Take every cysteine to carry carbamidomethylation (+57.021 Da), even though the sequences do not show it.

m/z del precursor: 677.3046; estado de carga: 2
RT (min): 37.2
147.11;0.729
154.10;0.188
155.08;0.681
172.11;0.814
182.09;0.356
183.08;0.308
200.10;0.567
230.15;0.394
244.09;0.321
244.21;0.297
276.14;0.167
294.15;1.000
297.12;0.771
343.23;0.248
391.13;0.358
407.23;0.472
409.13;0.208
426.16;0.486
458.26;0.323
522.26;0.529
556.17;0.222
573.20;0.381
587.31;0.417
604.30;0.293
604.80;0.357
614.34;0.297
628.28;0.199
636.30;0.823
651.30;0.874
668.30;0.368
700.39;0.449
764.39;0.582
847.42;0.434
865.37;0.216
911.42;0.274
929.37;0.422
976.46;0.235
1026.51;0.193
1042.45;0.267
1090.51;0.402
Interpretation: QANEM[Oxidation]IEDIM[Oxidation]K (0.99)
Elemental formula: C54H92N14O22S2
Theoretical neutral mass: 1352.5952 Da
Precursor mass error: -0.4 ppm
Explained intensity: 77%
Bond coverage: 8 of 10
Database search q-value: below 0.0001
Residues the ladder does not order: Q1-A2, N3-E4
What each peak is: 147.11 -> y1; 294.15 -> y2; 407.23 -> y3; 522.26 -> y4; 651.30 -> y5; 764.39 -> y6; 911.42 -> y7; 200.10 -> b2; 230.15 -> y2-CH4SO; 276.14 -> y2-H2O; 343.23 -> y3-CH4SO; 458.26 -> y4-CH4SO; 587.31 -> y5-CH4SO; 700.39 -> y6-CH4SO; 847.42 -> y7-CH4SO; 976.46 -> y8-CH4SO; 1090.51 -> y9-CH4SO; 182.09 -> b2-H2O; 183.08 -> b2-NH3; 297.12 -> b3-NH3; 426.16 -> b4-NH3; 573.20 -> b5-NH3; 929.37 -> b8-H2O; 1042.45 -> b9-H2O; 172.11 -> a2; 668.30 -> precursor-H2O++; 244.09 -> int(NE); 391.13 -> int(NEM[Oxidation])

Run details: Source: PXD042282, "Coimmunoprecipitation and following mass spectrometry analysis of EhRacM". This sample is of Entamoeba histolytica HM-1:IMSS origin. Sample conditions: strain: HM-1:IMSS; material: trophozoites; genotype: empty vector (pEhEx-HA mock); treatment: DSP crosslinking; medium: BIS medium; extract: anti-HA co-immunoprecipitation eluate. Protease: trypsin. Acquisition instrument: Orbitrap Fusion Lumos.